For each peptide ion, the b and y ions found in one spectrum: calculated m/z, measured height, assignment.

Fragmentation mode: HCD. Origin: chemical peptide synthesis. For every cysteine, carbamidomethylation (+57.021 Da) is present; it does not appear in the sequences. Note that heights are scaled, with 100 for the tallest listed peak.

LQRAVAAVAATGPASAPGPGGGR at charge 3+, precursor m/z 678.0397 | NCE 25
- 242.150: 2 b2
- 299.159: 12 y7++
- 334.677: 2 y8++
- 355.719: 3 b7++
- 405.253: 10 b8++
- 440.772: 23 b9++
- 443.236: 3 y5
- 462.238: 40 y11++
- 469.288: 1 b4
- 476.290: 12 b10++
- 490.749: 18 y12++
- 500.258: 3 y6
- 526.814: 8 b11++
- 541.273: 8 y13++
- 555.325: 5 b12++
- 568.357: 2 b5
- 576.791: 3 y14++
- 597.310: 100 y7
- 603.851: 4 b13++
- 612.310: 1 y15++
- 639.370: 6 b14++
- 668.347: 22 y8
- 682.886: 6 b15++
- 710.431: 7 b7
- 718.404: 4 b16++
- 755.379: 20 y9
- 809.499: 15 b8
- 826.417: 4 y10
- 880.536: 11 b9
- 923.469: 61 y11
- 951.573: 16 b10
- 980.491: 24 y12
- 1052.621: 17 b11
- 1081.538: 10 y13
- 1109.643: 28 b12
- 1152.576: 3 y14
- 1223.613: 1 y15
- 1435.802: 4 b16

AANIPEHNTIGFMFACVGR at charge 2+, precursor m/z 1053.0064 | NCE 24
- 143.081: 1 b2
- 175.119: 6 y1
- 232.140: 6 y2
- 257.124: 39 b3
- 331.209: 3 y3
- 370.208: 25 b4
- 467.261: 3 b5
- 491.239: 6 y4
- 562.277: 6 y5
- 596.304: 3 b6
- 709.345: 6 y6
- 733.363: 11 b7
- 755.358: 9 y13++
- 840.385: 7 y7
- 847.406: 11 b8
- 868.406: 100 y15++
- 924.948: 10 y16++
- 948.453: 6 b9
- 981.969: 14 y17++
- 987.454: 4 y8
- 1017.488: 3 y18++
- 1044.475: 80 y9
- 1061.537: 16 b10
- 1157.559: 9 y10
- 1258.607: 11 y11
- 1372.650: 15 y12
- 1396.668: 3 b13
- 1509.709: 9 y13
- 1543.736: 3 b14
- 1614.773: 2 b15
- 1638.752: 5 y14
- 1735.804: 45 y15

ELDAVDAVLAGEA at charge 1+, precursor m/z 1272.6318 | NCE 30
- 243.134: 6 b2
- 358.161: 22 b3
- 429.198: 46 b4
- 528.266: 44 b5
- 643.293: 28 b6
- 714.330: 100 b7
- 813.399: 44 b8
- 926.483: 8 b9

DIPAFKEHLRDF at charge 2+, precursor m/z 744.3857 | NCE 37
- 166.086: 13 y1
- 229.118: 13 b2
- 326.171: 10 b3
- 397.208: 5 b4
- 437.214: 25 y3
- 472.751: 36 y7++
- 546.285: 40 y8++
- 550.298: 26 y4
- 581.804: 29 y9++
- 630.330: 86 y10++
- 687.357: 83 y5
- 816.400: 100 y6
- 944.495: 84 y7
- 1091.563: 62 y8
- 1162.600: 49 y9
- 1259.653: 57 y10

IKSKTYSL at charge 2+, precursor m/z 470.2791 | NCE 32
- 132.102: 20 y1
- 219.134: 26 y2
- 242.186: 9 b2
- 329.218: 2 b3
- 361.216: 1 b6++
- 404.732: 5 b7++
- 413.737: 37 y7++
- 457.313: 2 b4
- 483.245: 6 y4
- 558.361: 2 b5
- 611.340: 9 y5
- 698.372: 100 y6
- 721.424: 5 b6
- 808.456: 12 b7
- 826.467: 49 y7

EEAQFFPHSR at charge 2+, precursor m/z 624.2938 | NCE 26
- 175.119: 5 y1
- 259.092: 16 b2
- 262.151: 9 y2
- 330.130: 6 b3
- 395.703: 2 y6++
- 399.210: 6 y3
- 458.188: 8 b4
- 459.733: 6 y7++
- 495.251: 25 y8++
- 496.263: 100 y4
- 559.773: 4 y9++
- 605.257: 9 b5
- 643.331: 49 y5
- 752.325: 5 b6
- 790.399: 55 y6
- 918.458: 16 y7
- 986.437: 3 b8
- 989.495: 20 y8